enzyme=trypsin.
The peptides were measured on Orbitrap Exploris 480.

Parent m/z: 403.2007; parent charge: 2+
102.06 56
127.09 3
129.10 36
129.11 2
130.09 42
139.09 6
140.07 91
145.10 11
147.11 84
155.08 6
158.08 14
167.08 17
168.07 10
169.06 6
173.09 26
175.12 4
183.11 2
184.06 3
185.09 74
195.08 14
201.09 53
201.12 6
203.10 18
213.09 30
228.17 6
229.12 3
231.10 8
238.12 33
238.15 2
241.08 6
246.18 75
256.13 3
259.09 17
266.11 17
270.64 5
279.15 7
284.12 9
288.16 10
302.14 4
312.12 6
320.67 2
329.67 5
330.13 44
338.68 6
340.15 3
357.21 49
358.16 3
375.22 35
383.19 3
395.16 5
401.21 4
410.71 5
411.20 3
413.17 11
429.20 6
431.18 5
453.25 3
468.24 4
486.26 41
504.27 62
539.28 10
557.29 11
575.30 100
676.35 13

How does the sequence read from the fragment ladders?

A neutral mass of 804.387 Da follows from the precursor at m/z 403.2007 with charge 2+.

y-ion ladder, read starting at the C-terminus, from H2O plus a proton (19.018):
y1 147.11: +128.09 = K
y2 246.18: +99.07 = V
y3 375.22: +129.04 = E
y4 504.27: +129.05 = E
y5 575.30: +71.03 = A
y6 676.35: +101.05 = T
Gap from the last y ion to MH+: 129.04 = E

The b-ion series, read from the N-terminus, with a start of 1.007 (one proton):
b2 231.10: +230.09 = maybe E + T, or M + V; order not shown
b3 302.14: +71.04 = A
b4 431.18: +129.04 = E
Remainder from the last b ion to MH+ minus water: 356.20 = a gap (residues unknown)

With a calculated mass of 804.387 Da, ETAEEVK is the matched peptide.

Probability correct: 0.99
Assignments: y(5) 575.30; y(1) 147.11; y(2) 246.18; y(4) 504.27; a(1) 102.06; int. AE 201.09; y(3)-H2O 357.21; int. AEE 330.13; y(1)-NH3 130.09; y(4)-H2O 486.26; y(1)-H2O 129.10; y(3) 375.22; b(2)-H2O 213.09; int. TA 173.09; a(2) 203.10; int. EE 259.09; y(6) 676.35; int. TA-CO 145.10; b(4)-H2O 413.17; y(5)-H2O 557.29; y(5)++ 288.16; b(3)-H2O 284.12; b(2) 231.10; y(5)-H2O++ 279.15; int. TA-H2O 155.08; int. EV-CO 201.12; int. EE-H2O 241.08; y(2)-H2O 228.17; int. AEE-H2O 312.12; y(6)++ 338.68; int. AEEV 429.20; y(6)-H2O++ 329.67; b(4) 431.18; b(3) 302.14; int. EEV 358.16; int. EEV-H2O 340.15; int. EV 229.12